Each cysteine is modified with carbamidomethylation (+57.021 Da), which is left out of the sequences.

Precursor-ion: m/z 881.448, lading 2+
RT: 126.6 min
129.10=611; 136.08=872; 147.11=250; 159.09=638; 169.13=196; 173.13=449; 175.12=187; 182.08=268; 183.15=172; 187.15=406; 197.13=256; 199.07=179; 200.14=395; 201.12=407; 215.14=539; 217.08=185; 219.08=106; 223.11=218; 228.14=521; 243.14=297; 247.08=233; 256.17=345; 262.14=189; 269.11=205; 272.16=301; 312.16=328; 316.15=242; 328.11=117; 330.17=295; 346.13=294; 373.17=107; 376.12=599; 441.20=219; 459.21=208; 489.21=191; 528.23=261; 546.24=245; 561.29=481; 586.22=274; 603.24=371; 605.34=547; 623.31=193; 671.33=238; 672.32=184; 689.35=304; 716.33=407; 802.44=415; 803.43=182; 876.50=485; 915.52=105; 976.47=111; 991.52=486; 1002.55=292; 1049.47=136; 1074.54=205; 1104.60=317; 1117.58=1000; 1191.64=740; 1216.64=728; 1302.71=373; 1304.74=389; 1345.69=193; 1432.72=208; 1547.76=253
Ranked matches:
1. LTDSEVDSLIQGLEDK	99%
Chemical formula: C74H124N18O31
Explained intensity: 38%
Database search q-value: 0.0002
Protein: EF-hand domain-containing protein (NEMVEDRAFT_v1g189473, A7SG62)
Residues: 119-134
Organism: Nematostella vectensis
Fragment annotation: y10 (1117.58); y11 (1216.64); y1-18 (129.10); b2 (215.14); y5 (561.29); y7 (802.44); a2 (187.15); b3-18 (312.16); y6 (689.35); b3 (330.17); y9 (1002.55); b5-18 (528.23); b2-18 (197.13); y14 (1547.76); y1 (147.11); b5 (546.24); internal SEV (316.15); y6-18 (671.33); y13 (1432.72); y12 (1345.69); y2 (262.14); y6-17 (672.32); y3-18 (373.17); y8 (915.52)

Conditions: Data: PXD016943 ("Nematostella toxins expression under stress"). Species: Nematostella vectensis. Digest: trypsin. How were the spectra acquired? On Q Exactive, using HCD.